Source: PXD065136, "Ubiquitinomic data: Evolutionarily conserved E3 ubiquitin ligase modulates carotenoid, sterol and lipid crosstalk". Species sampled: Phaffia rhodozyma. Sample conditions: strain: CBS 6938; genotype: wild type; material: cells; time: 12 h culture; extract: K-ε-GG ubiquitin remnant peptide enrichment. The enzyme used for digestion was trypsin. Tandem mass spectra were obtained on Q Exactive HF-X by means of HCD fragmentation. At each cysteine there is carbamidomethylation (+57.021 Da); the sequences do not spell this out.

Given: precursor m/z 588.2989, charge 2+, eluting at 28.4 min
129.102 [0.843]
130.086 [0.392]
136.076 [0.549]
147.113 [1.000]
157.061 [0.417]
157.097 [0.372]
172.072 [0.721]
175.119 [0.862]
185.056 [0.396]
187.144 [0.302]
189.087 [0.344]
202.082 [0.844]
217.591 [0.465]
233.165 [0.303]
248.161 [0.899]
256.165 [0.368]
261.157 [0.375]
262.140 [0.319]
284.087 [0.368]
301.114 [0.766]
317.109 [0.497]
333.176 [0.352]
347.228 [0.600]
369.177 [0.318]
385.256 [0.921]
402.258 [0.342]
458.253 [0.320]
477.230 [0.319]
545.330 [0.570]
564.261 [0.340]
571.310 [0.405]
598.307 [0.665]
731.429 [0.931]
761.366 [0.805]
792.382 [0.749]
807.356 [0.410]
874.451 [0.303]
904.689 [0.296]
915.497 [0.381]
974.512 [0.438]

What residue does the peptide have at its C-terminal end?
K = lysine.

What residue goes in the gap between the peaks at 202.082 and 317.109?
The observed gap, 115.027, agrees with the residue mass of aspartate (D), 115.027.

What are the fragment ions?
147.113: y1, 248.161: y2, 347.228: y3, 731.429: y7, 974.512: y9, 202.082: b2, 317.109: b3, 129.102: y1-H2O, 130.086: y1-NH3, 185.056: b2-NH3, 301.114: DQG internal

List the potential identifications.
SNDQGDLVVTK (confidence 99%)

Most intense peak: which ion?
The peak at m/z 147.113 is the ion y1, which here means the last residue (K), charge 1+.

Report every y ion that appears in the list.
y1, y2, y3, y7 and y9.

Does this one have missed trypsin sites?
Zero missed sites.

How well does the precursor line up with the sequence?
Computed m/z 588.2988, giving +0.2 ppm error.